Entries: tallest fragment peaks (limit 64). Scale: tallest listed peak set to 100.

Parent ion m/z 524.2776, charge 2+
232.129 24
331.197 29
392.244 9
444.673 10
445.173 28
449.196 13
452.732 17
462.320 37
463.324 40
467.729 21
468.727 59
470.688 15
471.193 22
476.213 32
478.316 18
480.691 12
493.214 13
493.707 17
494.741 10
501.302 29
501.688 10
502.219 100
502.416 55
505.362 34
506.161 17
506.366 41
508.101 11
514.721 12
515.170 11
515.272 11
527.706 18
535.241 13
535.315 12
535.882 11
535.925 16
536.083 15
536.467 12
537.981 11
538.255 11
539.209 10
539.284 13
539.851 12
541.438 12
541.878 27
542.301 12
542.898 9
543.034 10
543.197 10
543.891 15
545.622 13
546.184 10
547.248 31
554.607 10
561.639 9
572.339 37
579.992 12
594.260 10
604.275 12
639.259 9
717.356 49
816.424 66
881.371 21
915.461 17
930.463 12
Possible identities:
- AQFEAGLVNV (confidence 99%)
Chemical formula: C47H74N12O15 | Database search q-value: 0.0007 | Source protein: Amine oxidase [copper-containing] 3 (AOC3, Q16853) | Precursor neutral mass: 1046.541 Da
Annotation:
ion	m/z
y2	232.129
y3	331.197
b4	476.213
y5	501.302
prec-H2O^2+	515.272
b5	547.248
y6	572.339
b6	604.275
b7	717.356
b8	816.424
b9	930.463

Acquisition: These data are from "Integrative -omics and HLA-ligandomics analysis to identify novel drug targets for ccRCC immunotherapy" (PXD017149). The material is from Homo sapiens. Recorded for this sample: material: tumor tissue; clinical group: clear cell renal cell carcinoma; extract: HLA class I peptides (W6/32 immunoprecipitation). Peptides analyzed as is, no protease digest. Mass spectrometer: LTQ Orbitrap. Fragmentation method: CID.